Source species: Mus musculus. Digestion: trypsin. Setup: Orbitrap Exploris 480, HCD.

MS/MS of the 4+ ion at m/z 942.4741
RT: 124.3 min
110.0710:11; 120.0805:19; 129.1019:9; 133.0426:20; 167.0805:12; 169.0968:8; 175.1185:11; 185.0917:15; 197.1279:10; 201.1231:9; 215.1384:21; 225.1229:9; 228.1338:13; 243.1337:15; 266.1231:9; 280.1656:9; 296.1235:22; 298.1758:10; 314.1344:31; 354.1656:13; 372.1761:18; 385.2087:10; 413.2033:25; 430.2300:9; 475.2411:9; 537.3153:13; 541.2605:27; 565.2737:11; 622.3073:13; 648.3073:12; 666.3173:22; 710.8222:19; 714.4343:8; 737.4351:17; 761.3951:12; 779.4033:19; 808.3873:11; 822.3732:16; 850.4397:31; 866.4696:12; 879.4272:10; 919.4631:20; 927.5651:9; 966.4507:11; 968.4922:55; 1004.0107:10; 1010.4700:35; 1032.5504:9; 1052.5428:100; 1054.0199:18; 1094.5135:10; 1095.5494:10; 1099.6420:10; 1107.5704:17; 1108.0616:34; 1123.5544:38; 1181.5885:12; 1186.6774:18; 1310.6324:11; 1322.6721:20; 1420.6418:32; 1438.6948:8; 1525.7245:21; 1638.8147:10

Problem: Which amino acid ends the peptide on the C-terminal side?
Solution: Lysine [K].

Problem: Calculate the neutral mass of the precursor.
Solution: From (m/z − 1.00728) × 4 we get 3765.867 Da.

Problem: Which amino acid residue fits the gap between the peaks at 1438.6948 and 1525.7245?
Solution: A gap of 87.0297 fits serine (S), residue mass 87.0320.

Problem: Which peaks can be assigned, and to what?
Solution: [(110.0710, "immonium H"), (120.0805, "immonium F"), (129.1019, "y(1)-H2O"), (133.0426, "immonium C(cam)"), (167.0805, "int PS-H2O"), (169.0968, "int PA"), (185.0917, "int PS"), (197.1279, "int TL-H2O"), (201.1231, "int SL"), (215.1384, "int TL"), (228.1338, "int VQ"), (266.1231, "b(3)"), (280.1656, "int LPS-H2O"), (296.1235, "int PSE-H2O"), (298.1758, "int LPS"), (314.1344, "int PSE"), (413.2033, "int PSEV"), (537.3153, "y(4)"), (541.2605, "int PSEVQ"), (565.2737, "b(6)"), (648.3073, "b(7)-H2O"), (666.3173, "b(7)"), (737.4351, "y(6)"), (761.3951, "b(8)-H2O"), (779.4033, "b(8)"), (850.4397, "b(9)"), (866.4696, "y(7)"), (968.4922, "y(16)^2"), (1004.0107, "y(17)^2"), (1010.4700, "b(10)"), (1052.5428, "y(8)"), (1107.5704, "y(19)-H2O^2"), (1108.0616, "y(19)-NH3^2"), (1123.5544, "b(11)"), (1181.5885, "y(9)"), (1310.6324, "y(10)"), (1322.6721, "y(23)^2"), (1438.6948, "y(11)"), (1525.7245, "y(12)"), (1638.8147, "y(13)")]

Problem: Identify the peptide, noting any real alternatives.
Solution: GHALGETLAC(+57.02)LPSEVQPAPSLLSQEEWESLFSRK [0.99]